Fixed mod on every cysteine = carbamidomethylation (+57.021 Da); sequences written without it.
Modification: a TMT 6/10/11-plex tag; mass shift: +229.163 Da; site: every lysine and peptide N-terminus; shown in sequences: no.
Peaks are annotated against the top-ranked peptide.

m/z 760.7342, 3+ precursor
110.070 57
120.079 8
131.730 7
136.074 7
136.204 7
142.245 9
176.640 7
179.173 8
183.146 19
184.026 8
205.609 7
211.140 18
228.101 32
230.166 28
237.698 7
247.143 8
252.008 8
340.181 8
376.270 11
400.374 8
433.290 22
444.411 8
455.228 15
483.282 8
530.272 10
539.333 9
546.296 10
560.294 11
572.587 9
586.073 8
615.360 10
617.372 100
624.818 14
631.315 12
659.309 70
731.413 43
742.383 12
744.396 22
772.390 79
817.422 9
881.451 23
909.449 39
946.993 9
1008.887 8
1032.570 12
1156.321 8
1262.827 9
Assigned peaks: 376.270 [y1 +K] | 433.290 [y2 +G] | 617.372 [y4 +PS] | 731.413 [y5 +N] | 1032.570 [y8 +TTV] | 530.272 [b3 +DGQ] | 659.309 [b4 +E] | 772.390 [b5 +L] | 909.449 [b6 +H] | 455.228 [b6^2+] | 560.294 [b8^2+ +PL] | 624.818 [b9^2+ +E] | 631.315 [a4] | 744.396 [a5] | 881.451 [a6] | 183.146 [internal PL-CO] | 211.140 [internal PL] | 340.181 [internal PLE] | 110.070 [immonium H] | 230.166 [tag ion]
Sequence: DGQELHPLETTVNPSGK, 99%
Formula: C93[13C]8H164N24[15N]2O33 | Theoretical neutral mass: 2279.2163 Da | Mass error: -15.6 ppm | Explained intensity: 71% | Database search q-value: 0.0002 | Precursor neutral mass: 2279.181 Da

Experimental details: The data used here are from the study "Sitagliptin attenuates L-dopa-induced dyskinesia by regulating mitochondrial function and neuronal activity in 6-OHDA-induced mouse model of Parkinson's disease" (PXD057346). Taxonomy: Mus musculus. The digestion used trypsin. These are HCD spectra acquired on Orbitrap Exploris 240.